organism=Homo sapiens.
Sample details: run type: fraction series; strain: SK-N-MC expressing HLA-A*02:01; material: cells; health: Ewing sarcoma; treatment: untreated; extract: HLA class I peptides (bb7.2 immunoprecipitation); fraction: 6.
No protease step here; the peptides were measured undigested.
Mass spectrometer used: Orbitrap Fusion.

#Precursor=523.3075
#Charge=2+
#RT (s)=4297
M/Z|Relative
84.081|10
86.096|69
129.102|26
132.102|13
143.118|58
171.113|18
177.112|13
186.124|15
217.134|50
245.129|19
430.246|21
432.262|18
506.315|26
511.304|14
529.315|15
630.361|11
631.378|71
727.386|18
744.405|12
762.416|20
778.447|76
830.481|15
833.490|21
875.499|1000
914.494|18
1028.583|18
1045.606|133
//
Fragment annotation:
84.081 immonium K-NH3
86.096 immonium L/I
132.102 y1+
143.118 a2+
171.113 b2+
186.124 int GK
217.134 int PF-CO
245.129 int PF
430.246 int PFGK
432.262 int FGKV
529.315 int PFGKV
630.361 int PFGKVT
631.378 y6+
778.447 y7+
875.499 y8+
1045.606 precursor+
Ranking:
1. GLPFGKVTNI (confidence 45%)
2. GLPFGKVTNL (confidence 45%)
I/L variants: identical fragment masses.
Measured neutral mass: 1044.600 Da